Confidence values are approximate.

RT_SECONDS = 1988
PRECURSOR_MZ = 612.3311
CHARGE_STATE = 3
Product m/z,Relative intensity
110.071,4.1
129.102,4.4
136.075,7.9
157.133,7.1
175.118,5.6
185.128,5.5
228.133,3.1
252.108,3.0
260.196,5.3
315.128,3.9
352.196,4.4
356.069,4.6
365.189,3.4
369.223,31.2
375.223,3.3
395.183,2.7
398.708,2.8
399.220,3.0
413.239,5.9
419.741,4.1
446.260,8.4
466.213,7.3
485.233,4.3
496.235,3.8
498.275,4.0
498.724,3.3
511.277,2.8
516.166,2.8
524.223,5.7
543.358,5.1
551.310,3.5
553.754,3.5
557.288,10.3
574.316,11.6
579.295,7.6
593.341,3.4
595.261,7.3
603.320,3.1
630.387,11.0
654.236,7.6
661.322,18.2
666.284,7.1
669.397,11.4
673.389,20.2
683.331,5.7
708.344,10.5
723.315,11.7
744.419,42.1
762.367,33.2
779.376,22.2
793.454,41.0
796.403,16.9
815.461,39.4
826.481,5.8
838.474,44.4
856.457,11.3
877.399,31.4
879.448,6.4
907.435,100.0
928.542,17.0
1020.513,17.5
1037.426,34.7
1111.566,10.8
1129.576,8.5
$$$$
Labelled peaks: {"Imm-H": 110.071, "y_1-H2O": 129.102, "a_2": 157.133, "b_2": 185.128, "int(VQ)": 228.133, "y_2": 260.196, "int(QAD)": 315.128, "y_3": 375.223, "int(AWH)": 395.183, "y_4": 446.260, "int(AWHE)": 524.223, "a_5": 551.310, "y_5-NH3": 557.288, "y_5": 574.316, "b_5": 579.295, "y_6": 673.389, "b_6": 708.344, "y_7": 744.419, "b_7": 779.376, "y_8": 815.461, "a_8": 879.448, "b_8": 907.435, "y_9": 928.542, "b_9": 1020.513}
Interpretation: LAAWHEAQIAAVQADLK
Match probability: 99%
Could also be: nothing close
Elemental formula: C83H131N23O24; Theoretical neutral mass: 1833.9737 Da; Backbone bonds with an ion: 12 of 16; Protein match: MICOS complex subunit MIC60 (PPAR00522_LOCUS10287, A0A6U0VF67); Neutral mass: 1833.971 Da; Order not fixed by the main ion series: L1-A2, A3-H5, L16-K17

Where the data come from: Organism(s): Polytomella sp. SAG 198.80. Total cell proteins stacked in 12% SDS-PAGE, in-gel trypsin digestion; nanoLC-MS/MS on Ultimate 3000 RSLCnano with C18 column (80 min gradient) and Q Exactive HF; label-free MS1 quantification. Experimental condition: strain: SAG 198.80; material: cells; medium: HBP medium with butyrate (1 gC/L); time: exponential growth phase. Digestion of the proteins employed trypsin. Mass spectrometer: Q Exactive HF.